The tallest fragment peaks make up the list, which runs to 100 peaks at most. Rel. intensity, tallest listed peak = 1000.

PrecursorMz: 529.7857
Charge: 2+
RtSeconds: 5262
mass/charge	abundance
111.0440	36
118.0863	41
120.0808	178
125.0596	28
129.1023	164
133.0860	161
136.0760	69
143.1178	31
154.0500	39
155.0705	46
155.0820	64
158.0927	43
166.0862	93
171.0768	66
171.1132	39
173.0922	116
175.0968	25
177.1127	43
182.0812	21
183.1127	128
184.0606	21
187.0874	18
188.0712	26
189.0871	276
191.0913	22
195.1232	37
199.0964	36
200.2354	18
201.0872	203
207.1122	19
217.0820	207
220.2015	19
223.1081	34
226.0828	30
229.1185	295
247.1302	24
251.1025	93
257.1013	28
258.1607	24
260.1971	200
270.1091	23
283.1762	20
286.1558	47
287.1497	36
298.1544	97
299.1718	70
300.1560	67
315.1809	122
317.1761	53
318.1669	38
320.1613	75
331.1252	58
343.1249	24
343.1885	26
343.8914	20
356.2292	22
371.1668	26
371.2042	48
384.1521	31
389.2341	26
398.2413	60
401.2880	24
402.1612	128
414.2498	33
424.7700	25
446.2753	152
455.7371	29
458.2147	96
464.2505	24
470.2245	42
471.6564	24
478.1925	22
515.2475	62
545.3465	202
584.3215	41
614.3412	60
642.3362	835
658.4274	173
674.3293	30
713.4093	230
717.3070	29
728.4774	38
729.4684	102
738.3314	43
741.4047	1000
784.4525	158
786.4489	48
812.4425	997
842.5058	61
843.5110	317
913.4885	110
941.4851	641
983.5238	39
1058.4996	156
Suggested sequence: RWDAIVAEV, almost certain, 99%
Modified residues: none; Calculated monoisotopic mass: 1057.5556 Da; Precursor error: +1.1 ppm; Intensity explained: 50%; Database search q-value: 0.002; Protein's organism: Homo sapiens; Order taken from the database: R1-W2, A4-I5
Peak annotations:
741.40 → b6
812.44 → b7
642.34 → b5
941.49 → b8
229.12 → y2-H2O
713.41 → a6
201.09 → int AE
784.45 → a7
173.09 → int AE-CO
913.49 → a8
458.21 → b3
300.16 → y3-H2O
614.34 → a5
371.20 → b6^2
118.09 → y1
171.11 → int VA
318.17 → y3
143.12 → int VA-CO
343.19 → b2
247.13 → y2
Likely co-fragmented peptide: SENAIVWKI [z=2] - b2 217.08, y2 260.20, b3 331.13, b4 402.16, y3 446.28, b5 515.25, y4 545.35, y5 658.43, y6 729.47, y7 843.51

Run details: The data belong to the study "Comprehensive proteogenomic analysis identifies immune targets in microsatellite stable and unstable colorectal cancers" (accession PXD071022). The origin of the sample is Homo sapiens. Experimental condition: material: primary tumor tissue (sigmoid colon); clinical group: colon adenocarcinoma; extract: HLA class I peptides (W6/32 immunoprecipitation). Peptides analyzed as is, no protease digest. Data were collected on Orbitrap Ascend.